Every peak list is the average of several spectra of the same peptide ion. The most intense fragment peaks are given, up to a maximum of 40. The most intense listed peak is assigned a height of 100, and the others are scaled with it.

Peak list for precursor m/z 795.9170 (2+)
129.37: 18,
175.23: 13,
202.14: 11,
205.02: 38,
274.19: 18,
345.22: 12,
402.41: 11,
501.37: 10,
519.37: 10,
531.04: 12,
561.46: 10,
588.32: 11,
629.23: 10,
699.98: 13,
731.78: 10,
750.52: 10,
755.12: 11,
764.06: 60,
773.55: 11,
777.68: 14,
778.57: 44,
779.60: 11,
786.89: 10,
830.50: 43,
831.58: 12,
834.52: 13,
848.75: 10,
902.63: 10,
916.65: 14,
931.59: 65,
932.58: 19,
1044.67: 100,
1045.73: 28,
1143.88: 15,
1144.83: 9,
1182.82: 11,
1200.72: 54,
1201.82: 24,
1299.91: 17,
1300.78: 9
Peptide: M[+15.9949]GSVGVLTGGQGEVRK
Estimated confidence: 0.99
PTMs: oxidation on M1
Calculated monoisotopic mass: 1589.8195 Da
Bonds covered: 10 of 15
Ion assignments:
m/z 205.02: b2
m/z 274.19: b3-H2O
m/z 402.41: y3
m/z 519.37: a6
m/z 588.32: y5
m/z 773.55: y7
m/z 786.89: parent-H2O 2+
m/z 830.50: y8
m/z 831.58: y8 iso1
m/z 931.59: y9
m/z 932.58: y9 iso1
m/z 1044.67: y10
m/z 1045.73: y10 iso1
m/z 1143.88: y11
m/z 1144.83: y11 iso1
m/z 1200.72: y12
m/z 1201.82: y12 iso1
m/z 1299.91: y13
m/z 1300.78: y13 iso1

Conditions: Species: Zea mays. Fragmented using HCD. Fragment m/z values are accurate only to about 0.5.